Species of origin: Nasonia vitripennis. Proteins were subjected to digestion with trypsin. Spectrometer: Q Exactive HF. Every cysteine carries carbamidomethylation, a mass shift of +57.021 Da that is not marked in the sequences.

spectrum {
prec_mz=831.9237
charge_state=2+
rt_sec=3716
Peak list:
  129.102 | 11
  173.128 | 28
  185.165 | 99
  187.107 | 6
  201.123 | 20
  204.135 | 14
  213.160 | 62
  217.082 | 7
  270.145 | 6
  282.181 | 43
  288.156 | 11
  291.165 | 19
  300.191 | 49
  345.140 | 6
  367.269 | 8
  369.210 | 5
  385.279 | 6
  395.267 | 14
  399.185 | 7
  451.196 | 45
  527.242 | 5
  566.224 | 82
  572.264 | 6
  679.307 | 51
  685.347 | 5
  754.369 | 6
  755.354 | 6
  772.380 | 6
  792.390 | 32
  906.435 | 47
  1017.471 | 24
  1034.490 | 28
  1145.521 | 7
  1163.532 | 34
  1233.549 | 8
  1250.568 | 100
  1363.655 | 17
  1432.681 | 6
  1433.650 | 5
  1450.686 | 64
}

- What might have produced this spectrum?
  #1 LVSLSEQNLIDCSGK (confidence 99%)

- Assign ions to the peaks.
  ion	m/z
y(2)	204.135
y(3)	291.165
y(4)	451.196
y(5)	566.224
y(6)	679.307
y(7)	792.390
y(8)	906.435
y(9)	1034.490
y(10)	1163.532
y(11)	1250.568
y(12)	1363.655
y(13)	1450.686
b(2)	213.160
b(3)	300.191
y(1)-H2O	129.102
y(2)-NH3	187.107
y(9)-NH3	1017.471
y(10)-H2O	1145.521
y(11)-NH3	1233.549
y(13)-H2O	1432.681
y(13)-NH3	1433.650
b(3)-H2O	282.181
b(4)-H2O	395.267
a(2)	185.165
SL-CO internal	173.128
SL internal	201.123
SE internal	217.082
SLS-H2O internal	270.145
SLS internal	288.156
SEQ internal	345.140